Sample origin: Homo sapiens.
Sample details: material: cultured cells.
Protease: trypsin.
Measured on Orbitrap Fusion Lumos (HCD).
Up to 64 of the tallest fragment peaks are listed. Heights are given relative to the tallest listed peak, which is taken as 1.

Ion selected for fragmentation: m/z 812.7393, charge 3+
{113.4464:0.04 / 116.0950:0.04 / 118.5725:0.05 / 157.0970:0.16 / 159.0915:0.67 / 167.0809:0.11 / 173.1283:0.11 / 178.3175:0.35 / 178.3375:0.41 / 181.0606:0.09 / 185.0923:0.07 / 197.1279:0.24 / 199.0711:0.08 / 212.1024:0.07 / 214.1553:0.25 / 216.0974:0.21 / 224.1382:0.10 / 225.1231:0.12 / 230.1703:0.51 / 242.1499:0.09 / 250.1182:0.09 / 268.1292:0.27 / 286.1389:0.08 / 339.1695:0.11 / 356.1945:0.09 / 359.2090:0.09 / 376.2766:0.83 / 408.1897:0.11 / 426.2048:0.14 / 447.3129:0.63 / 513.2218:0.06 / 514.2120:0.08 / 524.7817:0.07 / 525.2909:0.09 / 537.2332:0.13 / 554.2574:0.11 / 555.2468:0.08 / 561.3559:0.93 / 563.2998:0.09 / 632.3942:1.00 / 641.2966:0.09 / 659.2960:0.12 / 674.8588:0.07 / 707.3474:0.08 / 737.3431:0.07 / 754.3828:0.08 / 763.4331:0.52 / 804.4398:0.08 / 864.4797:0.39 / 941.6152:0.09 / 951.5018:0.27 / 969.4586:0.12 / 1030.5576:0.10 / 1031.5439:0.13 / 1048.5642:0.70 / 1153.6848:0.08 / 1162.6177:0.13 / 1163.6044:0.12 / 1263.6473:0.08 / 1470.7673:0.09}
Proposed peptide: QLNSESLSQWTNPSTMANAK[TMT6plex] (prob. 0.99)
Molecular formula: C100[13C]4H167N28[15N]O36S | Theoretical neutral mass: 2435.1954 Da | Backbone bonds with an ion: 13 of 19 | Precursor neutral mass: 2435.196 Da | Order not fixed by the main ion series: Q1-L2, S4-S6, L7-W10
Marked peaks: 376.2766 y1; 447.3129 y2; 561.3559 y3; 632.3942 y4; 763.4331 y5; 864.4797 y6; 951.5018 y7; 1048.5642 y8; 524.7817 y8(2+); 1162.6177 y9; 1263.6473 y10; 242.1499 b2; 356.1945 b3; 659.2960 b6; 1030.5576 y8-H2O; 1031.5439 y8-NH3; 224.1382 b2-H2O; 225.1231 b2-NH3; 339.1695 b3-NH3; 426.2048 b4-NH3; 554.2574 b5-H2O; 555.2468 b5-NH3; 641.2966 b6-H2O; 754.3828 b7-H2O; 969.4586 b9-H2O; 214.1553 a2; 157.0970 int PS-CO; 167.0809 int PS-H2O; 185.0923 int PS; 212.1024 int NP; 216.0974 int SQ; 268.1292 int PST-H2O; 286.1389 int PST; 159.0915 W immonium; 230.1703 tag ion